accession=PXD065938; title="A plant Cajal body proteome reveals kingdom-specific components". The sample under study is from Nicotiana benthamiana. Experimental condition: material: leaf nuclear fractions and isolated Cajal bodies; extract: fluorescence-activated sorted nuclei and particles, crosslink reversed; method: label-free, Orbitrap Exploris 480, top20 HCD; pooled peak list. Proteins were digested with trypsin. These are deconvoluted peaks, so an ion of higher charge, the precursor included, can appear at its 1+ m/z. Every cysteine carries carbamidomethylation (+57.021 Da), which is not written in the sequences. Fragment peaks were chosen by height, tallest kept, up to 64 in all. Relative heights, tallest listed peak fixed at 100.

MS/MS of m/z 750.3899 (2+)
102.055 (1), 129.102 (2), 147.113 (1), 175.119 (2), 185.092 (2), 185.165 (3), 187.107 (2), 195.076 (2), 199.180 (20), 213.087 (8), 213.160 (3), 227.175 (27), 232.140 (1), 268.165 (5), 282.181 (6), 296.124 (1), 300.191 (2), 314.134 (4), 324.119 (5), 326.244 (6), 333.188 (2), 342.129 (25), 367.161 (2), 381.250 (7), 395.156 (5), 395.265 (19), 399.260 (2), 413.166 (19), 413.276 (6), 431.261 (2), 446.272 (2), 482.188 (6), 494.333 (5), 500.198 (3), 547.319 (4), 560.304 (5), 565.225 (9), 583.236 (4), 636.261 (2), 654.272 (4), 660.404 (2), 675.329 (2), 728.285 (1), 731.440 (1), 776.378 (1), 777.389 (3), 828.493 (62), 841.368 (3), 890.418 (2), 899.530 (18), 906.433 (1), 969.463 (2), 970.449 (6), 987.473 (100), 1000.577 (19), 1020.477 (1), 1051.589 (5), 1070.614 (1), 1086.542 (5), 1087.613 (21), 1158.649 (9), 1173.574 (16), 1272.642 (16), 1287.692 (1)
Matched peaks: 147.11 [y1 +K]; 431.26 [y4 +GNL]; 560.30 [y5 +E]; 675.33 [y6 +D]; 776.38 [y7 +T]; 890.42 [y8 +N]; 987.47 [y9 +P]; 1086.54 [y10 +V]; 1173.57 [y11 +S]; 1272.64 [y12 +V]; 129.10 [y1-H2O]; 969.46 [y9-H2O]; 970.45 [y9-NH3]; 102.06 [immonium E]
Suggested sequence: INVSVPNTDEGNLK
Confidence: confident, 99%
Monoisotopic mass: 1498.7627 Da; Precursor error: +1.7 ppm; Share of listed intensity explained: 30%; Cleavages seen: 10 of 13; Precursor neutral mass: 1498.765 Da; Order taken from the database: I1-N2, G11-L13